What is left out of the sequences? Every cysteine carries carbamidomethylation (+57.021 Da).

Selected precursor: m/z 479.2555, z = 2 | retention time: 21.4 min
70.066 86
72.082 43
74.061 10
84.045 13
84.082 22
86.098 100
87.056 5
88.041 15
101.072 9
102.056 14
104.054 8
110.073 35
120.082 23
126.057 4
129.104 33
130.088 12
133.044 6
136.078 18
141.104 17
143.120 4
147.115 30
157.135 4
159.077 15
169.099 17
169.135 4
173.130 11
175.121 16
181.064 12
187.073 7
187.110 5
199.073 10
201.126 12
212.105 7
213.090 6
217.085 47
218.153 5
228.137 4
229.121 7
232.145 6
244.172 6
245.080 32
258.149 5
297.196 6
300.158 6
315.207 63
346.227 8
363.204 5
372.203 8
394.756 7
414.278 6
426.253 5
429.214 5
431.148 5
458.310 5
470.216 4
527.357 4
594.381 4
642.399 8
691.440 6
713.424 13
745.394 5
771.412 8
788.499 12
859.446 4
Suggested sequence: DEADLVPAK, probability 99%
Mods: none | Formula: C41H68N10O16 | Precursor error: +15.6 ppm | Explained intensity: 68% | Bond coverage: 7 of 8 | From protein: Chromobox protein homolog 1 (CBX1, P83916) | Protein's organism: Homo sapiens | Measured neutral mass: 956.496 Da | Termini: one end was not made by the enzyme
Ion assignments:
70.066,P immonium
72.082,V immonium
84.045,E-H2O immonium
84.082,K-NH3 immonium
86.098,L/I immonium
88.041,a1
102.056,E immonium
129.104,y1-H2O
130.088,y1-NH3
141.104,internal-PA-CO
147.115,y1
159.077,internal-AD-CO
169.099,internal-PA
187.073,internal-AD
201.126,y2-NH3
217.085,a2
218.153,y2
229.121,internal-DL
245.080,b2
297.196,y3-H2O
300.158,internal-ADL
315.207,y3
414.278,y4
431.148,b4
527.357,y5
642.399,y6
713.424,y7

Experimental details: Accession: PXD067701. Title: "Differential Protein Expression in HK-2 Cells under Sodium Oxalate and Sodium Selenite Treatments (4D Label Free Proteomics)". Sample from Homo sapiens. Conditions of this sample: strain: HK-2; material: cells; treatment: sodium oxalate. Protein cleavage by trypsin. The fragmentation method was HCD, and the measurements were made on Q Exactive.